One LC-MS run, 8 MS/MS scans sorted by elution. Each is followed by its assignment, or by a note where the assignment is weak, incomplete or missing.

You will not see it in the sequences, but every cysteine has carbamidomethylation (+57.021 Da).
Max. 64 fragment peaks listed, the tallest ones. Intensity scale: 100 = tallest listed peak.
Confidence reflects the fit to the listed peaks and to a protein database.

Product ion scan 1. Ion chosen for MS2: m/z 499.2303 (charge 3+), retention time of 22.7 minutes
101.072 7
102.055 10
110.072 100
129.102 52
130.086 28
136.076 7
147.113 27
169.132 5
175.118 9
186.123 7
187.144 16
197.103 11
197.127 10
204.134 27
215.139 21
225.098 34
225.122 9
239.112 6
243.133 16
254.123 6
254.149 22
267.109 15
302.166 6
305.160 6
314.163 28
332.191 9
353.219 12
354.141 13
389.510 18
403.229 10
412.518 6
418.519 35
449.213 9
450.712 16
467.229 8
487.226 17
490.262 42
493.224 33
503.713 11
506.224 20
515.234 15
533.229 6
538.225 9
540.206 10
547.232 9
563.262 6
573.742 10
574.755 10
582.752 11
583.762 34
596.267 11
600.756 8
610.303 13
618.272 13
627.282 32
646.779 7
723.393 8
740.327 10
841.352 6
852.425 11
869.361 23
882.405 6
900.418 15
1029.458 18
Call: [+27.9949]-TISHESGEHSAQGK (65%); else T[+27.9949]ISHESGEHSAQGK (15%); else TIS[+27.9949]HESGEHSAQGK (5%); else another sequence or form (15%)
Precursor neutral mass: 1494.669 Da
Marked peaks (top candidate): 110.07 [imm. H]; 129.10 [y1-H2O]; 490.26 [y5]; 418.52 [y12³⁺]; 583.76 [y11²⁺]; 225.10 [int. SH]; 493.22 [p-H2O³⁺]; 627.28 [y12²⁺]; 314.16 [y6²⁺]; 130.09 [y1-NH3]; 147.11 [y1]; 204.13 [y2]; 869.36 [b8]; 215.14 [a2]; 506.22 [y10-H2O²⁺]; 389.51 [y11³⁺]; 1029.46 [y10]; 243.13 [b2]; 450.71 [y9²⁺]; 900.42 [y9]; 267.11 [int. HE]; 515.23 [y10²⁺]; 610.30 [y6-NH3]; 354.14 [int. SHE]; 618.27 [y12-H2O²⁺]; 582.75 [b11²⁺]; 503.71 [b9²⁺]; 197.10 [int. SH-CO]; 596.27 [b5]; 574.76 [y11-H2O²⁺]; 573.74 [b11-H2O²⁺]; 102.06 [a1]; 403.23 [y4]; 740.33 [b7]; 547.23 [b10²⁺]; 449.21 [b4-H2O]; 538.23 [b10-H2O²⁺]; 225.12 [b2-H2O]; 332.19 [y3]; 467.23 [b4]; 186.12 [y2-H2O]; 646.78 [b12²⁺]; 101.07 [imm. Q]; 239.11 [int. HE-CO]; 305.16 [y6-H2O²⁺]; 882.41 [y9-H2O]; 302.17 [a3]

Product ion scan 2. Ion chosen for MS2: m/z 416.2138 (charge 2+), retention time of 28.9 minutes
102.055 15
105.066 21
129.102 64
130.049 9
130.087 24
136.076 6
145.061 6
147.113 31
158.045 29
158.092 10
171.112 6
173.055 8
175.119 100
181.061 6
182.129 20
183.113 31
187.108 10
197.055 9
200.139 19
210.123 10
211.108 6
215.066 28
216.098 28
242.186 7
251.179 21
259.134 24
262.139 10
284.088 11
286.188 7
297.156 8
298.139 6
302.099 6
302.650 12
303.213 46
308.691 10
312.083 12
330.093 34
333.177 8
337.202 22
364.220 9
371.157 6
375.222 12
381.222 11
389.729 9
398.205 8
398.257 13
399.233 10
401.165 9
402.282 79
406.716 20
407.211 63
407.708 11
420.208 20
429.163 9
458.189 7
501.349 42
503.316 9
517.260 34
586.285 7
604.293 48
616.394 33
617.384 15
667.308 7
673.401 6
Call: QVSPSGEK (99%)
Formula: C34H58N10O14; Precursor neutral mass: 830.413 Da
Marked peaks: 129.10 [y1-H2O]; 407.21 [p-H2O²⁺]; 604.29 [y6]; 517.26 [y5]; 147.11 [y1]; 259.13 [y5²⁺]; 130.09 [y1-NH3]; 420.21 [y4]; 200.14 [a2]; 102.06 [imm. E]; 302.65 [y6²⁺]; 210.12 [b2-H2O]; 333.18 [y3]; 297.16 [b3-H2O]; 586.29 [y6-H2O]; 667.31 [b7-H2O]; 211.11 [b2-NH3]; 371.16 [int. PSGE]; 298.14 [b3-NH3]

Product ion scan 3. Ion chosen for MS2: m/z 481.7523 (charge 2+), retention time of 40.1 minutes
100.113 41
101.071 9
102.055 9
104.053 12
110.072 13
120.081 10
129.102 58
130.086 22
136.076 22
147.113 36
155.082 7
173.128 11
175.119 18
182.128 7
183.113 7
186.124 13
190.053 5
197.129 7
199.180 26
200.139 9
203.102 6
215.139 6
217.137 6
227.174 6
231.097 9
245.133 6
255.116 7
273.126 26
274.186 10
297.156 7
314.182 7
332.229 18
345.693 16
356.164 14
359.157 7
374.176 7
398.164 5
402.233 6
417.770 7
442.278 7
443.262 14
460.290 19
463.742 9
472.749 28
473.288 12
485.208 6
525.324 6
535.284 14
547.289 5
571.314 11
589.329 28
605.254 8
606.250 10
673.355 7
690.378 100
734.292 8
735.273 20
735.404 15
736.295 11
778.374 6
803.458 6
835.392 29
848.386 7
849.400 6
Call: [+27.9949]-MLTEQGKK (90%)
Formula: C40H71N11O14S; Precursor neutral mass: 961.490 Da
Marked peaks: 690.38 [y6]; 129.10 [y1-H2O]; 147.11 [y1]; 472.75 [p-H2O²⁺]; 589.33 [y5]; 273.13 [b2]; 130.09 [y1-NH3]; 460.29 [y4]; 332.23 [y3]; 345.69 [y6²⁺]; 356.16 [b3-H2O]; 443.26 [y4-NH3]; 186.12 [int. GK]; 104.05 [imm. M]; 571.31 [y5-H2O]; 101.07 [imm. Q]; 231.10 [int. TE]; 102.06 [imm. E]; 255.12 [b2-H2O]; 442.28 [y4-H2O]; 673.36 [y6-NH3]; 197.13 [int. LT-H2O]; 359.16 [int. TEQ]; 374.18 [b3]; 314.18 [int. QGK]; 402.23 [y7²⁺]; 485.21 [b4-H2O]; 803.46 [y7]; 203.10 [int. TE-CO]; 245.13 [a2]; 215.14 [int. LT]

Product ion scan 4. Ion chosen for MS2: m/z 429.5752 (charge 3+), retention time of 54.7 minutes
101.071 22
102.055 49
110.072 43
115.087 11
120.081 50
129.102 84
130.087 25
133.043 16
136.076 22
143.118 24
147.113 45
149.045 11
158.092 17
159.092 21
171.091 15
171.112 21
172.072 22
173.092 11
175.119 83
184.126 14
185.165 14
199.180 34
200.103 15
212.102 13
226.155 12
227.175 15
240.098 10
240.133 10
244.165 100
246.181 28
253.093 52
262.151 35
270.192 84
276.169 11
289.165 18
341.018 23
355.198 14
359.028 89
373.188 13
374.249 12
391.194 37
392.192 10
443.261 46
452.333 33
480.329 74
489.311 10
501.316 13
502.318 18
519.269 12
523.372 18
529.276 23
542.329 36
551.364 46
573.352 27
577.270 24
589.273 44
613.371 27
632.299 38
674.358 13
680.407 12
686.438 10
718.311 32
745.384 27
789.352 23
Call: FKS[+27.9949]PSVAVAQPK (65%); else [+27.9949]-FKSPSVAVAQPK (20%); else another sequence or form (15%)
Precursor neutral mass: 1285.704 Da
Marked peaks (top candidate): 244.17 [y2]; 129.10 [y1-H2O]; 120.08 [imm. F]; 443.26 [y4]; 147.11 [y1]; 391.19 [b3]; 542.33 [y5]; 745.38 [b7]; 613.37 [y6]; 130.09 [y1-NH3]; 101.07 [imm. Q]; 355.20 [y3-NH3]; 674.36 [b6]; 373.19 [b3-H2O]; 226.16 [y2-H2O]; 276.17 [b2]

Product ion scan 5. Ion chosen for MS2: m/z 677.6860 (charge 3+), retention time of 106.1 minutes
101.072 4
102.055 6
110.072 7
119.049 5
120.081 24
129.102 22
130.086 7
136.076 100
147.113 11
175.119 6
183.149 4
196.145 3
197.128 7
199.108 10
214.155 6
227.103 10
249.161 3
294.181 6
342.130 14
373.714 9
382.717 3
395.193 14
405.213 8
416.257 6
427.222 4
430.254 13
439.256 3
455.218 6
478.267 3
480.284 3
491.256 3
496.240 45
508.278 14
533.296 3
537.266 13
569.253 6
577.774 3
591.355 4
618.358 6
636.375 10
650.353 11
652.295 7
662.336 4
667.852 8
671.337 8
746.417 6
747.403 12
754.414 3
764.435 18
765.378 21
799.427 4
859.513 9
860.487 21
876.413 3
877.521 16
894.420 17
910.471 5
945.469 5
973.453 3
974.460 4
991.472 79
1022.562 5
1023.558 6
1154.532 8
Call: QLKPPAELYPEDINT[+27.9949]FK (90%)
Formula: C94H143N21O29; Precursor neutral mass: 2030.036 Da
Marked peaks: 136.08 [imm. Y]; 991.47 [y8]; 496.24 [y8²⁺]; 120.08 [imm. F]; 129.10 [y1-H2O]; 860.49 [b8-NH3]; 765.38 [y6]; 764.44 [b7]; 894.42 [y7]; 877.52 [b8]; 508.28 [int. PPAEL]; 395.19 [int. PPAE]; 342.13 [int. PED]; 430.25 [b8-H2O²⁺]; 537.27 [y4]; 747.40 [b7-NH3]; 147.11 [y1]; 650.35 [y5]; 227.10 [int. PE]; 199.11 [int. PE-CO]; 859.51 [b8-H2O]; 373.71 [b7-H2O²⁺]; 405.21 [y3-H2O]; 671.34 [int. PPAELY]; 1154.53 [y9]; 130.09 [y1-NH3]; 214.16 [a2]; 1023.56 [b9-NH3]; 294.18 [y2]; 746.42 [b7-H2O]; 569.25 [y9-NH3²⁺]; 102.06 [imm. E]; 618.36 [b6-NH3]; 1022.56 [b9-H2O]; 101.07 [a1]; 974.46 [y8-NH3]; 382.72 [b7²⁺]; 973.45 [y8-H2O]; 876.41 [y7-H2O]; 577.77 [y9²⁺]; 439.26 [b8²⁺]

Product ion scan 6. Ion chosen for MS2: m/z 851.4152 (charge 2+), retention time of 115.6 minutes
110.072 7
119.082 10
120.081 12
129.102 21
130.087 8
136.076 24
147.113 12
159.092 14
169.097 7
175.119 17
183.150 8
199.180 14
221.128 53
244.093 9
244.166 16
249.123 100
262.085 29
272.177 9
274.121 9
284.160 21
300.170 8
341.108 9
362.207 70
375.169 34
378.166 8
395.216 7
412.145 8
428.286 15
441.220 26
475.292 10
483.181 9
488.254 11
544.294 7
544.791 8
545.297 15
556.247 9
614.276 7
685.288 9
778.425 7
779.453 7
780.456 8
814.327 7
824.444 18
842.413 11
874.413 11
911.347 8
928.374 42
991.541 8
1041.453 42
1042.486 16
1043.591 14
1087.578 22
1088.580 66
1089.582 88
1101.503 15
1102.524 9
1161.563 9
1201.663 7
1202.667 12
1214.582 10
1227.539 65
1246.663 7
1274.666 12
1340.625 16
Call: TFLIWINEEDHT[+27.9949]R (90%)
Formula: C77H112N20O24; Precursor neutral mass: 1700.816 Da
Marked peaks: 249.12 [b2]; 362.21 [b3]; 1227.54 [y9]; 221.13 [a2]; 928.37 [y7]; 1041.45 [y8]; 441.22 [y3]; 175.12 [y1]; 1340.63 [y10]; 159.09 [imm. W]; 120.08 [imm. F]; 842.41 [p-H2O²⁺]; 475.29 [b4]; 272.18 [int. IW-CO]; 685.29 [y5]; 244.09 [int. NE]; 556.25 [y4]; 300.17 [int. IW]; 911.35 [y7-NH3]; 814.33 [y6]; 614.28 [y9²⁺]; 110.07 [imm. H]

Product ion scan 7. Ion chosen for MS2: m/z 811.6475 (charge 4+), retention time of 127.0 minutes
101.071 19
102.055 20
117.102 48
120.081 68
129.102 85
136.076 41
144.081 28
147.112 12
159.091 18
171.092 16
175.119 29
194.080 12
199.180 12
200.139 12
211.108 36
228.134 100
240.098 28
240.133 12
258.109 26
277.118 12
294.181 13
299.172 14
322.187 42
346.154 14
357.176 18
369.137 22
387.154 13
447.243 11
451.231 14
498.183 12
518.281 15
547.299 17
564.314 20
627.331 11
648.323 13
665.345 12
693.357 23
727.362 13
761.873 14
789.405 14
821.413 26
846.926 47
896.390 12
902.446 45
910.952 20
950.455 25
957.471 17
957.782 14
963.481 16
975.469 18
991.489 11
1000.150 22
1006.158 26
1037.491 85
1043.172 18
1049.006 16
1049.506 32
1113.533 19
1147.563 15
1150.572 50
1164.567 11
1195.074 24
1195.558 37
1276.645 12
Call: VQEQELKYEFEQGLS[+27.9949]EKLSEQELEFR (85%); else another sequence or form (15%)
Formula: C143H219N35O51; Precursor neutral mass: 3242.561 Da
Marked peaks: 228.13 [b2]; 1037.49 [y8]; 120.08 [imm. F]; 1150.57 [y9]; 846.93 [y14²⁺]; 902.45 [y15-NH3²⁺]; 322.19 [y2]; 136.08 [imm. Y]; 211.11 [b2-NH3]; 1049.51 [y17²⁺+i]; 175.12 [y1]; 240.10 [int. QE-H2O]; 821.41 [y6]; 258.11 [int. QE]; 1006.16 [y24³⁺]; 950.46 [y7]; 1195.07 [y19²⁺]; 693.36 [y5]; 910.95 [y15²⁺]; 564.31 [y4]; 102.06 [imm. E]; 101.07 [imm. Q]; 1113.53 [y18²⁺]; 975.47 [y16²⁺]; 357.18 [b3]; 1049.01 [y17²⁺]; 1147.56 [b9]; 761.87 [y12²⁺]; 299.17 [int. QGL]; 451.23 [y3]; 727.36 [b6]; 387.15 [int. EQE]; 200.14 [a2]; 277.12 [int. EF]

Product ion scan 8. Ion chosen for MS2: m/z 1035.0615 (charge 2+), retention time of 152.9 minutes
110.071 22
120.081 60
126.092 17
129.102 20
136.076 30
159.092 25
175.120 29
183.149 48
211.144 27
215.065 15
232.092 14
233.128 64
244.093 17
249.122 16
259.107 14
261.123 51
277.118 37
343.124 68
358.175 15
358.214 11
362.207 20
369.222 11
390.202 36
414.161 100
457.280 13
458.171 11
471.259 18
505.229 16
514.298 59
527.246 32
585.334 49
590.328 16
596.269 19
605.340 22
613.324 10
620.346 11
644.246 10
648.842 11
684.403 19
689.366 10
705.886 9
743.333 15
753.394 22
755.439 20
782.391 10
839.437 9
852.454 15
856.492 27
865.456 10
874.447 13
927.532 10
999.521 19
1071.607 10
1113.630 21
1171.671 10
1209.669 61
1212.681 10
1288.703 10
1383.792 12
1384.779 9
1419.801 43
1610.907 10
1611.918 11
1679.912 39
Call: [+27.9949]-TFIPYPLPLFVYSWIGK (75%); else T[+27.9949]FIPYPLPLFVYSWIGK (15%)
Precursor neutral mass: 2068.108 Da
Marked peaks (top candidate): 1209.67 [y10]; 120.08 [imm. F]; 1419.80 [y12]; 1679.91 [y14]; 277.12 [b2]; 390.20 [b3]; 136.08 [imm. Y]; 159.09 [imm. W]; 605.34 [y10²⁺]; 753.39 [y6]; 362.21 [a3]; 129.10 [y1-H2O]; 999.52 [y8]; 471.26 [int. IPYP]; 249.12 [a2]; 590.33 [y5]; 358.18 [int. PYP]; 852.45 [y7]; 259.11 [b2-H2O]; 457.28 [int. PLFV]; 620.35 [int. PLFVY]; 358.21 [int. FIP]

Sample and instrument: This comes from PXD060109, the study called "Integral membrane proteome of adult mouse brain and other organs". Derived from Mus musculus. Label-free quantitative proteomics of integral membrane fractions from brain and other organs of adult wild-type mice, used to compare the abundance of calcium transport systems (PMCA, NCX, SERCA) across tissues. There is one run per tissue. The sample: genotype: wild type; material: heart; extract: integral membrane fraction (carbonate-extracted); time: adult. Digestion: trypsin.